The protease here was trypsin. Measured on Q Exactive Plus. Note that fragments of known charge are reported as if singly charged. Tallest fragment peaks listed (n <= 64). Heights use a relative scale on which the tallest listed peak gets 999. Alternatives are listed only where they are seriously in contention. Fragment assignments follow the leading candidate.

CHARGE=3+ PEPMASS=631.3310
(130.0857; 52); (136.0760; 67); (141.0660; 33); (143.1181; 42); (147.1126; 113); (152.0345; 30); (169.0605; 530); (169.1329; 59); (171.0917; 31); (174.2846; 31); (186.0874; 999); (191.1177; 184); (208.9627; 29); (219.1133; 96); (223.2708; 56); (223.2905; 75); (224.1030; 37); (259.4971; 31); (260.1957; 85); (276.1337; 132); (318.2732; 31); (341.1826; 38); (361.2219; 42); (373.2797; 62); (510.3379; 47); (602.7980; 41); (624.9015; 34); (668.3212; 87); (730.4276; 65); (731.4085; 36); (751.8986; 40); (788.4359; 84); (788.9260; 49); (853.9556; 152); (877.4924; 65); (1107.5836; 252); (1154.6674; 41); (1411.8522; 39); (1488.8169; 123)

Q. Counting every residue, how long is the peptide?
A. It has 17 residues.

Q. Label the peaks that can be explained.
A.
147.1126 y1 +K
260.1957 y2 +I
373.2797 y3 +I
510.3379 y4 +H
730.4276 y6 +GY
877.4924 y7 +F
1107.5836 y9 +TE
1488.8169 y13
788.4359 y14++ +S
853.9556 y15++ +M
186.0874 b2 +GQ
130.0857 y1-NH3
169.0605 b2-NH3
341.1826 int. SGPV
136.0760 imm. Y

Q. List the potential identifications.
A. GQMSGPVKTEFGYHIIK (confident)